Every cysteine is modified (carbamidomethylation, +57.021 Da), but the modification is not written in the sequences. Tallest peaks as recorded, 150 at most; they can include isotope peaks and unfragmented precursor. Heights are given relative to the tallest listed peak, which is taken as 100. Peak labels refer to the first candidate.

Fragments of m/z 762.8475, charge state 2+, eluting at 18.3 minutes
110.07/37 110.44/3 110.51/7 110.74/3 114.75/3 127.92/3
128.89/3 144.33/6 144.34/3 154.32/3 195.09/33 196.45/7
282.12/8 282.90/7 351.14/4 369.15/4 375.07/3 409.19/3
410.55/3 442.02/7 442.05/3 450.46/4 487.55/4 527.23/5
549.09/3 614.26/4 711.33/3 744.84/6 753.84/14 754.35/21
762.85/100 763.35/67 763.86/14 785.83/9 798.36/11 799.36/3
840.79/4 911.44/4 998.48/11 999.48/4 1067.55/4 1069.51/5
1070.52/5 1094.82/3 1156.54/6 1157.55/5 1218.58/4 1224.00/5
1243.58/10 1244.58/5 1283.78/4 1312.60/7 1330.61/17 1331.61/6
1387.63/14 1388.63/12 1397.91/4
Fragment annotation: 110.07: immonium H; 195.09: b(2)+; 282.12: b(3)+; 351.14: b(4)-H2O+; 369.15: b(4)+; 527.23: b(6)+; 614.26: b(7)+; 711.33: y(7)+; 753.84: parent-H2O++; 754.35: parent-NH3++; 762.85: parent++; 763.35: parent++ iso1; 763.86: parent++ iso2; 798.36: y(8)+; 799.36: y(8)+ iso1; 911.44: y(9)+; 998.48: y(10)+; 999.48: y(10)+ iso1; 1069.51: y(11)+; 1070.52: y(11)+ iso1; 1156.54: y(12)+; 1157.55: y(12)+ iso1; 1243.58: y(13)+; 1244.58: y(13)+ iso1; 1312.60: y(14)-H2O+; 1330.61: y(14)+; 1331.61: y(14)+ iso1; 1387.63: y(15)+; 1388.63: y(15)+ iso1
Proposed sequence: HGSSSASLSSSSSTSR
Estimated probability: 99%
Calculated mass: 1523.6812 Da
Cleavages seen: 9 of 15
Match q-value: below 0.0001
Source protein: Desmoplakin b (LOC115591463, A0A671W225)
Position in protein: 4240-4255
Species: Sparus aurata
Neutral mass: 1523.680 Da
Residues whose order the peaks leave open: S10-R16

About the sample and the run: The sample is from Sparus aurata. The sample: material: skin mucus; treatment: hypoxia. Proteolytic enzyme: trypsin. Source instrument: Q Exactive.